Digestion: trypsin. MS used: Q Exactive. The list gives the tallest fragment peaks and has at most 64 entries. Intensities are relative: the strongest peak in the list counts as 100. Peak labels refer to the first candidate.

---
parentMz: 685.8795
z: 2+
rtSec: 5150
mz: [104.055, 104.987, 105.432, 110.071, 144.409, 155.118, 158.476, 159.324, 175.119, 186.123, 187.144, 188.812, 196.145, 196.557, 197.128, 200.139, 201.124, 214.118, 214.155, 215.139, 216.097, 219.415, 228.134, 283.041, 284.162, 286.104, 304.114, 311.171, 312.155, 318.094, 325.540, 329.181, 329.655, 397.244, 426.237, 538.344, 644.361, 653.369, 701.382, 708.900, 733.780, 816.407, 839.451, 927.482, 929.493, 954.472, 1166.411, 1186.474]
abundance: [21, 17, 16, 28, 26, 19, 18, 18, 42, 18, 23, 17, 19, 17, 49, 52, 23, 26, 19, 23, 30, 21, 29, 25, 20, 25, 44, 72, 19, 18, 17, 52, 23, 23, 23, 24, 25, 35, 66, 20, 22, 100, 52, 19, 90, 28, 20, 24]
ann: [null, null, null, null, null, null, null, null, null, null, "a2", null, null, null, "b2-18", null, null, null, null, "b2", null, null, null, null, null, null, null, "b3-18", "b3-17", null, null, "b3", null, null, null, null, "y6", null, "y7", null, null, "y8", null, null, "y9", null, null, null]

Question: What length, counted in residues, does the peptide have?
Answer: 13 amino acid residues.

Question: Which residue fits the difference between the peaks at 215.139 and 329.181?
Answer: Observed 114.042, residue mass 114.043, matched to asparagine (N).

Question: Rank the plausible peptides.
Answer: LTNILDGGPELTK (0.99)